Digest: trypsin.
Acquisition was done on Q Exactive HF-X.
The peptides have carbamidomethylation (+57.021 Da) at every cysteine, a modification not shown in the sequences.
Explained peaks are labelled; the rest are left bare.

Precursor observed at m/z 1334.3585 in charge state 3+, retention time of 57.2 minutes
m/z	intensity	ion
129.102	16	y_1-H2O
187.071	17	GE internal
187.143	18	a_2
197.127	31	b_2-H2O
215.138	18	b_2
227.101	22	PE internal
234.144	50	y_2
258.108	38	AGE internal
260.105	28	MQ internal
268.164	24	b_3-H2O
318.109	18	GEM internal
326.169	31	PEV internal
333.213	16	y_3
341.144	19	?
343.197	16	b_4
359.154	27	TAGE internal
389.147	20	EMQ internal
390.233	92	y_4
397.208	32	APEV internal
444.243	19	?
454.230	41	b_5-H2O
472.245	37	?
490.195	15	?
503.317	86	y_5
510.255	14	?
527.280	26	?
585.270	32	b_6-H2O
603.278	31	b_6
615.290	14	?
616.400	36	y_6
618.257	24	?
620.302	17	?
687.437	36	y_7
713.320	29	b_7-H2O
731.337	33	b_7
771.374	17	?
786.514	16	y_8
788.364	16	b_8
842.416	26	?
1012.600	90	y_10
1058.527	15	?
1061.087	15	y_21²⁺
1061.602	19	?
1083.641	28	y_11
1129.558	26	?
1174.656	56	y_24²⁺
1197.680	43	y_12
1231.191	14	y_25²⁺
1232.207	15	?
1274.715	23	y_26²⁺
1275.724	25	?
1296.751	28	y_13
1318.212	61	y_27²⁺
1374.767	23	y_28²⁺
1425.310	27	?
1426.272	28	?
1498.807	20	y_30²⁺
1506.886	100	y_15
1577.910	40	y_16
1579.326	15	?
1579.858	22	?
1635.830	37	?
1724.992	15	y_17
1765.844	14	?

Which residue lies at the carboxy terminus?
Lysine [K].

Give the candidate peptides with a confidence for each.
LTAGEMQGGCFTISSLGGIGTTHFAPIVNAPEVAILGVSK (99%)

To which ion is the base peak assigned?
The ion at m/z 1506.886 is y_15, corresponding to the last 15 residues (PIVNAPEVAILGVSK), charge 1+.

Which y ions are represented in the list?
y2, y3, y4, y5, y6, y7, y8, y10, y11, y12, y13, y15, y16, y17, y21, y24, y25, y26, y27, y28 and y30.

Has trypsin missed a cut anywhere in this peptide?
Zero missed sites.